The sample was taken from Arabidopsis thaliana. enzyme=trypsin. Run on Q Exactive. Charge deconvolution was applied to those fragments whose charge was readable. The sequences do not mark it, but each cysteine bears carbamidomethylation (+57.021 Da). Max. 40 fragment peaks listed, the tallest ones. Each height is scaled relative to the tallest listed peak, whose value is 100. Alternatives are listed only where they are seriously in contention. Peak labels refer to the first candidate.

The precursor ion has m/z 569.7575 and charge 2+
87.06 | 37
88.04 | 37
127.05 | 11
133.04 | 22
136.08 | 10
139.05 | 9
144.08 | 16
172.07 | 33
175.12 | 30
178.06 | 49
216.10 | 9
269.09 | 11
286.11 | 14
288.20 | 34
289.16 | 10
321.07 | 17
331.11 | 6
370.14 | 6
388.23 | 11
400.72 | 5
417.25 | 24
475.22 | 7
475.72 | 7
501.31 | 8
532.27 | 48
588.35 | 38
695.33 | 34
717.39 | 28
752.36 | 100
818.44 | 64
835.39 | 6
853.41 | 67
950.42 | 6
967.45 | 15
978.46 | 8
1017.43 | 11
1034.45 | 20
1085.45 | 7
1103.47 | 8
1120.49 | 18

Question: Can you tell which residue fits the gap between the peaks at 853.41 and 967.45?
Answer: Observed 114.04, residue mass 114.04, matched to asparagine (N).

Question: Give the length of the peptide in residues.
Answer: It has 10 residues.

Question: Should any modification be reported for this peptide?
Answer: Nope.

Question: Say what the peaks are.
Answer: 175.12 y1 +R, 288.20 y2 +I, 417.25 y3 +E, 532.27 y4 +D, 695.33 y5 +Y, 752.36 y6 +G, 853.41 y7 +T, 967.45 y8 +N, 172.07 b2 +NG, 286.11 b3 +N, 835.39 y7-18, 950.42 y8-17, 475.22 y8-18^2, 475.72 y8-17^2, 269.09 b3-17, 370.14 b4-17, 87.06 a1, 144.08 a2, 216.10 NT internal, 88.04 imm(D), 136.08 imm(Y)

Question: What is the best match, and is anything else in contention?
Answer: NGNTGYDEIR (0.99)

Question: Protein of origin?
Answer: Transketolase-1, chloroplastic (TKL-1, Q8RWV0), residues 295 to 304; it is shared, with other genes numbering 1.

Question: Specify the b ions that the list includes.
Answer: b2 and b3.